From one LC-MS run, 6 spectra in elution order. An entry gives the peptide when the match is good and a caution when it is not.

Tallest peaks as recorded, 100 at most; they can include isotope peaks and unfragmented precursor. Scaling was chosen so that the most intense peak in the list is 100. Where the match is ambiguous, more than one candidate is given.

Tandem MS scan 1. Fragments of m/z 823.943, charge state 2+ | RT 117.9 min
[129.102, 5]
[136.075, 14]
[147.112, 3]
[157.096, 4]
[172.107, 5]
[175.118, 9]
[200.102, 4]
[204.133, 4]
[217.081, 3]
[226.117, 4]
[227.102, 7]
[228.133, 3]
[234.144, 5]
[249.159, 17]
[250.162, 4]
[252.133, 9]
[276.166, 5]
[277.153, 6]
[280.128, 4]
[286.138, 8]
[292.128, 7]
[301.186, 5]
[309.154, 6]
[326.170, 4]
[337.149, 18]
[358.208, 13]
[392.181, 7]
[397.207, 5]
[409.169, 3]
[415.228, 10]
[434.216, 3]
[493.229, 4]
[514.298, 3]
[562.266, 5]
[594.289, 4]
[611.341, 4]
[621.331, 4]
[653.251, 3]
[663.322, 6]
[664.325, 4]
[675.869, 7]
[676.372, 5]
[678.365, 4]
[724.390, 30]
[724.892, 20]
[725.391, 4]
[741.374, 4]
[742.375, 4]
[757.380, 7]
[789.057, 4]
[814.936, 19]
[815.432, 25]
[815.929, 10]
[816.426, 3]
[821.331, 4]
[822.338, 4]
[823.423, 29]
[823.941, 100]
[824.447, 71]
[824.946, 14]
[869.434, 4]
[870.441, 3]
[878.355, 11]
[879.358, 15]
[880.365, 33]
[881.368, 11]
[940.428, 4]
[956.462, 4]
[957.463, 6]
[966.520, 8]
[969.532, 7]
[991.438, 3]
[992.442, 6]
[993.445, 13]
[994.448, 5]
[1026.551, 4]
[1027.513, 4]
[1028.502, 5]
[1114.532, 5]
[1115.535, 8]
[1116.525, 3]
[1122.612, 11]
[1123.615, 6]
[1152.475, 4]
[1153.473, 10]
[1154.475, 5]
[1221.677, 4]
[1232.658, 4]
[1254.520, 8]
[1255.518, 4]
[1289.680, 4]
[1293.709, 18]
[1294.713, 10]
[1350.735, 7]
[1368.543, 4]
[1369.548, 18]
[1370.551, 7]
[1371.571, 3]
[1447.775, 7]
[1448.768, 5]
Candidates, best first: {"QAPEVGVGDK[Carbamidomethyl]VLYSK": 0.70, "anything else": 0.30}
Interpreted peaks: 129.102: y1-H2O | 136.075: immonium Y | 147.112: y1 | 172.107: a2 | 200.102: b2 | 234.144: y2 | 280.128: b3-NH3 | 286.138: internal EVG | 326.170: internal PEV | 397.207: y3 | 409.169: b4-NH3 | 611.341: y11 2+ | 675.869: y12 2+ | 676.372: y12 2+ isotope | 724.390: y13 2+ | 724.892: y13 2+ isotope | 725.391: y13 2+ 2nd isotope | 814.936: precursor-H2O 2+ | 815.432: precursor-NH3 2+ | 815.929: precursor-NH3 2+ isotope | 816.426: precursor-NH3 2+ 2nd isotope | 823.941: precursor 2+ | 824.447: precursor 2+ isotope | 824.946: precursor 2+ 2nd isotope | 966.520: y8 | 1122.612: y10 | 1123.615: y10 isotope | 1221.677: y11 | 1232.658: b12-H2O | 1350.735: y12 | 1447.775: y13 | 1448.768: y13 isotope

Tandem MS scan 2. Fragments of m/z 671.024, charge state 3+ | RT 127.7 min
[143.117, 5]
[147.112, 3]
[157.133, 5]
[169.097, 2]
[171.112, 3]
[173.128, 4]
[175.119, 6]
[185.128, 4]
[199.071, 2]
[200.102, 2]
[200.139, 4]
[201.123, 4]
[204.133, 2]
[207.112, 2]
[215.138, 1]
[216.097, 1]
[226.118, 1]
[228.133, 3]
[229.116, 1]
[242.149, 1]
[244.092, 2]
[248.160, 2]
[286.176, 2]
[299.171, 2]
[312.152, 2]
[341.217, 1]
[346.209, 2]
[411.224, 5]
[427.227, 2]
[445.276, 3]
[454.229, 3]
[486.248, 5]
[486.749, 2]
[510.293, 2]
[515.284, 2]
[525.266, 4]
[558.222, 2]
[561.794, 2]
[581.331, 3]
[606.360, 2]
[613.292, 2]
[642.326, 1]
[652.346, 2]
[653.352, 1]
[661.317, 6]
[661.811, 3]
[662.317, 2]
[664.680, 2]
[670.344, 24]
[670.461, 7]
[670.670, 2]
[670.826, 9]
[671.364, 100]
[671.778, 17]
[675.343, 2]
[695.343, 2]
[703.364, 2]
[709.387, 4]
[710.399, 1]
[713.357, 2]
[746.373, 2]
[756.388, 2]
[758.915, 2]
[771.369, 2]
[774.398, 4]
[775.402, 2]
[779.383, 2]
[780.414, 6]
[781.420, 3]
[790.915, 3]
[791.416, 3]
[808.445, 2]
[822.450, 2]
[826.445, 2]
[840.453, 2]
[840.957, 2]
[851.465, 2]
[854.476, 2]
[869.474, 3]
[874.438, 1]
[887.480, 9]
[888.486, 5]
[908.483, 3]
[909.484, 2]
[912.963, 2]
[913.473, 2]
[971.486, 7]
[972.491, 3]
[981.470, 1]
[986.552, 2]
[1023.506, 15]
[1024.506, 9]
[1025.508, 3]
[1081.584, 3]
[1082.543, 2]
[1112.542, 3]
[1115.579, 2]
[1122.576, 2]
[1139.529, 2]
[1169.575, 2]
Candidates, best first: {"[Carbamidomethyl]-LQQQSALLTPQDQSIQR": 0.90}
Interpreted peaks: 143.117: a1 | 171.112: b1 | 175.119: y1 | 299.171: b2 | 427.227: b3 | 486.248: y8 2+ | 486.749: y8 2+ isotope | 642.326: b5 | 695.343: b6-H2O | 713.357: b6 | 746.373: y6 | 826.445: b7 | 874.438: y7 | 971.486: y8 | 972.491: y8 isotope

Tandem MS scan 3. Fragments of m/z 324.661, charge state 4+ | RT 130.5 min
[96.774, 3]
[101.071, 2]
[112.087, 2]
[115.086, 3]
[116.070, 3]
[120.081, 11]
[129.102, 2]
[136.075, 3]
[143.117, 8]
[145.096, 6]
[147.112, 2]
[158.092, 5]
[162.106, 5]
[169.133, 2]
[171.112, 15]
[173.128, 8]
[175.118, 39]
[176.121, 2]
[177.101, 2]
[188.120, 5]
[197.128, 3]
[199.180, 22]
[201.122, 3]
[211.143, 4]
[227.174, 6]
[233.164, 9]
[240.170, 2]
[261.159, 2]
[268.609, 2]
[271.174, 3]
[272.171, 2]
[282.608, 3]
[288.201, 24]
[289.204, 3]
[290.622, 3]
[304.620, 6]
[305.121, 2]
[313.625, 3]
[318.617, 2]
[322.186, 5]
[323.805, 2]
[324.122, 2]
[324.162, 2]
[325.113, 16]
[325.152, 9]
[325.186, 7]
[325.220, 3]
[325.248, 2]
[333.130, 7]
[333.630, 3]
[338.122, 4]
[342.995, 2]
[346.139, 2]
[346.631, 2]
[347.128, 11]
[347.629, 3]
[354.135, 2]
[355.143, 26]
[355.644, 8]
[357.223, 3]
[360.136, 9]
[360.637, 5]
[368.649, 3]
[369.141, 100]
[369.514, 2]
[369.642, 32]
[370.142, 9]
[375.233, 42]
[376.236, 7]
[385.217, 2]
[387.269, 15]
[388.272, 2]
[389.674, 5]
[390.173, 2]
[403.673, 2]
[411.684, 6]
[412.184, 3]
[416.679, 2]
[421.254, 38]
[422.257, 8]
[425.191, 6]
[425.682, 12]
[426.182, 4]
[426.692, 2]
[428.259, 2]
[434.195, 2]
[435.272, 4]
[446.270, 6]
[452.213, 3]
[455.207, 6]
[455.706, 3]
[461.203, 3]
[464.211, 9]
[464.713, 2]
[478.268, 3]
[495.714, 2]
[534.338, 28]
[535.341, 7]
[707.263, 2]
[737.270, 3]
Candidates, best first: {"TAPVGGSELASLR with a calcium ion in place of two protons (+37.947 Da) (unlocalised)": 0.90}
Interpreted peaks: 112.087: immonium R-NH3 | 145.096: a2 | 158.092: y1-NH3 | 175.118: y1 | 176.121: y1 isotope | 188.120: y3 2+ | 271.174: y2-NH3 | 288.201: y2 | 289.204: y2 isotope | 325.186: internal APVG | 357.223: y3-H2O | 375.233: y3 | 376.236: y3 isotope | 426.692: y8-H2O 2+ | 428.259: y4-H2O | 446.270: y4 | 455.207: y9-H2O 2+ | 455.706: y9-H2O 2+ isotope | 464.211: y9 2+ | 464.713: y9 2+ isotope | 737.270: b8

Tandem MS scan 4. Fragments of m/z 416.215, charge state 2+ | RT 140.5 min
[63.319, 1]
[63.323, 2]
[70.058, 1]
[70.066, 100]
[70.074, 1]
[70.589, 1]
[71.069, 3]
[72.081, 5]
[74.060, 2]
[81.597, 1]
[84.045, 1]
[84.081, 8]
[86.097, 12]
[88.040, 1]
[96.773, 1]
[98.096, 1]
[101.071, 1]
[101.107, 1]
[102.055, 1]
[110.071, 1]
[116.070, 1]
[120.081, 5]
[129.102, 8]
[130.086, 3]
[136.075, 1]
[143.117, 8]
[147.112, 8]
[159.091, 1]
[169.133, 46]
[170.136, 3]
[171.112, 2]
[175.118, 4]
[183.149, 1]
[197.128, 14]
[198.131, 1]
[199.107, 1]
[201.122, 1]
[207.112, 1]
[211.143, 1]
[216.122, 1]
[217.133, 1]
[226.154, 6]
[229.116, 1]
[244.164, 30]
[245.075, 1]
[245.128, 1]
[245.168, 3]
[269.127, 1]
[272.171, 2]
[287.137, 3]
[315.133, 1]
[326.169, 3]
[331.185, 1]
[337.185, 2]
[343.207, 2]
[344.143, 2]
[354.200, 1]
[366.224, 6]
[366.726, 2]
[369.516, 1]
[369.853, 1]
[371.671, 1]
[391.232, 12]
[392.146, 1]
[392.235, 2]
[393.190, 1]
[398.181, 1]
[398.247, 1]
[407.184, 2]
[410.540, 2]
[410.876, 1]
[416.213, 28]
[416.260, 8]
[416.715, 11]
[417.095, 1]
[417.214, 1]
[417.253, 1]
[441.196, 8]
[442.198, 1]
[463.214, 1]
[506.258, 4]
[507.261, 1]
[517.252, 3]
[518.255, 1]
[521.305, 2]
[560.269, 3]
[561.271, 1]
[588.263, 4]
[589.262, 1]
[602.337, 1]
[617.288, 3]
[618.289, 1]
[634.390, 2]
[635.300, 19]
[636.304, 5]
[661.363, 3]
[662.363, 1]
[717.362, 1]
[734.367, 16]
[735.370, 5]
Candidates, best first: {"PVEDFPK": 0.99}
Interpreted peaks: 70.066: immonium P | 71.069: immonium P isotope | 72.081: immonium V | 84.045: immonium E-H2O | 84.081: immonium K-NH3 | 88.040: immonium D | 101.107: immonium K | 102.055: immonium E | 120.081: immonium F | 129.102: y1-H2O | 130.086: y1-NH3 | 147.112: y1 | 169.133: a2 | 170.136: a2 isotope | 197.128: b2 | 198.131: b2 isotope | 201.122: internal VE-CO | 217.133: internal FP-CO | 226.154: y2-H2O | 229.116: internal VE | 244.164: y2 | 245.075: internal ED | 245.128: internal FP | 245.168: y2 isotope | 326.169: b3 | 344.143: internal VED | 391.232: y3 | 392.146: internal EDF | 392.235: y3 isotope | 416.213: precursor 2+ | 416.715: precursor 2+ isotope | 417.214: precursor 2+ 2nd isotope | 441.196: b4 | 442.198: b4 isotope | 506.258: y4 | 507.261: y4 isotope | 560.269: a5 | 561.271: a5 isotope | 588.263: b5 | 589.262: b5 isotope | 617.288: y5-H2O | 618.289: y5-H2O isotope | 635.300: y5 | 636.304: y5 isotope | 734.367: y6 | 735.370: y6 isotope

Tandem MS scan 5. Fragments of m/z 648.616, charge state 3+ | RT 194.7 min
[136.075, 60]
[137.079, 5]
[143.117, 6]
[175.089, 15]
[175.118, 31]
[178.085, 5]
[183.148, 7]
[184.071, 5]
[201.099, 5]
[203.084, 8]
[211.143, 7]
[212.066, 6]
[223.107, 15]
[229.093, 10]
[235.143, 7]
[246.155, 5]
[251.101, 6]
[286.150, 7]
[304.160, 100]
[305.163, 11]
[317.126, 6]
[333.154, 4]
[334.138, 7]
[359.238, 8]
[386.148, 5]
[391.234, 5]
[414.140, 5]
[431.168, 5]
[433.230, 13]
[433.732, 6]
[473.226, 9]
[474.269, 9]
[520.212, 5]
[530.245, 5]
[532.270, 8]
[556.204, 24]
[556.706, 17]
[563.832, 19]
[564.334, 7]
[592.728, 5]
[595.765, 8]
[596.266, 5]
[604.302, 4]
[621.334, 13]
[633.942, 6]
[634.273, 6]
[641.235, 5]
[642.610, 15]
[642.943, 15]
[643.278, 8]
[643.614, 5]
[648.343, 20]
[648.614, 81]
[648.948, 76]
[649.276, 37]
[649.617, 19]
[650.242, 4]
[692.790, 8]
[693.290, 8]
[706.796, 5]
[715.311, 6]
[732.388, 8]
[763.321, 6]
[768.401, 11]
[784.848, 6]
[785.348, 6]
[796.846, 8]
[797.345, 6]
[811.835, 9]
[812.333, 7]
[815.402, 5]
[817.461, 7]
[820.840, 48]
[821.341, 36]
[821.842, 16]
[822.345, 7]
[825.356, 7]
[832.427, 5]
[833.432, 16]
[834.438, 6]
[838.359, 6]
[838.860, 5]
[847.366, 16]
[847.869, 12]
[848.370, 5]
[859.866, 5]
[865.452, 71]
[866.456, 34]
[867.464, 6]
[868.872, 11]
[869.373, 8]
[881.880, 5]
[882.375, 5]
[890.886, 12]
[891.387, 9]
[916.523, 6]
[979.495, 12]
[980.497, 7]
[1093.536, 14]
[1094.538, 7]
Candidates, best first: {"YSTYAMLAGDTSILDER, carrying a calcium ion in place of two protons (+37.947 Da) at an undetermined site": 0.90}
Interpreted peaks: 136.075: immonium Y | 137.079: immonium Y isotope | 175.118: y1 | 223.107: a2 | 251.101: b2 | 286.150: y2-H2O | 304.160: y2 | 305.163: y2 isotope | 334.138: b3-H2O | 532.270: y4 | 642.610: precursor-H2O 3+ | 642.943: precursor-H2O 3+ isotope | 643.278: precursor-H2O 3+ 2nd isotope | 643.614: precursor-H2O 3+ 3rd isotope | 648.614: precursor 3+ | 648.948: precursor 3+ isotope | 706.796: y13-NH3 2+ | 715.311: y13 2+ | 732.388: y6 | 796.846: y14 2+ | 797.345: y14 2+ isotope | 833.432: y7 | 834.438: y7 isotope | 838.359: y15-H2O 2+ | 838.860: y15-H2O 2+ isotope | 847.366: y15 2+ | 847.869: y15 2+ isotope | 848.370: y15 2+ 2nd isotope | 881.880: y16-H2O 2+ | 882.375: y16-H2O 2+ isotope | 890.886: y16 2+ | 891.387: y16 2+ isotope

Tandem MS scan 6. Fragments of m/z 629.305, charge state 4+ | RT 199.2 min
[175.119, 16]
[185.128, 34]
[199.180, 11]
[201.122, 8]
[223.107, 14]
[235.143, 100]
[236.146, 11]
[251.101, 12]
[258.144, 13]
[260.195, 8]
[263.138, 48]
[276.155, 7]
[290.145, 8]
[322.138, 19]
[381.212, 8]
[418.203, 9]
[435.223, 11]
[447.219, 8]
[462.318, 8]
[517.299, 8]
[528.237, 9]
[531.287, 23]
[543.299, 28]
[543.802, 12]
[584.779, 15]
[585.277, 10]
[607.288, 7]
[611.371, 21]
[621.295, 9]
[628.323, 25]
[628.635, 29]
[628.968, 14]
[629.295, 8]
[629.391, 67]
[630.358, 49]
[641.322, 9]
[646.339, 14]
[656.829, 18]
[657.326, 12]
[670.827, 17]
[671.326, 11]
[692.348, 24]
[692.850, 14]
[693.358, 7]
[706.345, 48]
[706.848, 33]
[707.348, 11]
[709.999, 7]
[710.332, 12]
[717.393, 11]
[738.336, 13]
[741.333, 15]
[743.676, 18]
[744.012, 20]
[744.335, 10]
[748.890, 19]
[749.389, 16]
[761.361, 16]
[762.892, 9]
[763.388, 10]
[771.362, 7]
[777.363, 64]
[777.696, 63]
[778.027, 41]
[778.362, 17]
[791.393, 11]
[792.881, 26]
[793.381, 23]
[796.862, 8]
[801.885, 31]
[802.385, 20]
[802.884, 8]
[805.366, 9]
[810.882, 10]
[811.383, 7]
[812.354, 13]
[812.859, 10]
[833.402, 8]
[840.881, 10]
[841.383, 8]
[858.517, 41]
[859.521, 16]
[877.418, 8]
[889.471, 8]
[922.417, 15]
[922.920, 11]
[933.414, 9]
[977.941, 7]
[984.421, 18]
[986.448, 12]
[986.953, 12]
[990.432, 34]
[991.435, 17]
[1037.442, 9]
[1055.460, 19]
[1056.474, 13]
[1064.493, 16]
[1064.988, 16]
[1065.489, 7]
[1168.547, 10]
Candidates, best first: unassigned

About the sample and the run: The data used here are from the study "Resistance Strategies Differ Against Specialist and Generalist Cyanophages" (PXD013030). The protease used was trypsin. How were the spectra acquired? On Q Exactive, using HCD.